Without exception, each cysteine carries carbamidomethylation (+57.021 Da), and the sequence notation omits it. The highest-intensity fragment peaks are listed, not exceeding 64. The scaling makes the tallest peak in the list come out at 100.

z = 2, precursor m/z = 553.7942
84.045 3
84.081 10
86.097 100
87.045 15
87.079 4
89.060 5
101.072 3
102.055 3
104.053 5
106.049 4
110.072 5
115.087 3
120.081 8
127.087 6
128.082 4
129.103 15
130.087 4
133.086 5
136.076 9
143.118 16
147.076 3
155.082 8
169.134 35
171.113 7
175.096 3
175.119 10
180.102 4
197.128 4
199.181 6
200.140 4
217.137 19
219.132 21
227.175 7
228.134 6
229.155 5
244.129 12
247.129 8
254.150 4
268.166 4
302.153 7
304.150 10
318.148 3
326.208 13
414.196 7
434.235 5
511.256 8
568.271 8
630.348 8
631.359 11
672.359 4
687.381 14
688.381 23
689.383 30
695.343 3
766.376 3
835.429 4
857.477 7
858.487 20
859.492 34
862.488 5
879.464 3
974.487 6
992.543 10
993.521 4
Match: NLLKH(ox)YM(ox)R
Confidence: very low
Runners-up: none close
Neutral mass: 1105.574 Da
Peak assignments: y1 +R at 175.119; y5 at 766.376; y6 +L at 879.464; y7 +L at 992.543; b2 +NL at 228.134; a2 at 200.140; imm(K-NH3) at 84.081; imm(L/I) at 86.097; imm(M) at 104.053; imm(H) at 110.072; imm(Y) at 136.076

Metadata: The study covers Anaerostipes caccae and Pseudoramibacter alactolyticus. Recorded for this sample: material: cells; time: mid-exponential phase. The protease used was trypsin. Instrument: Q Exactive (fragmentation by HCD).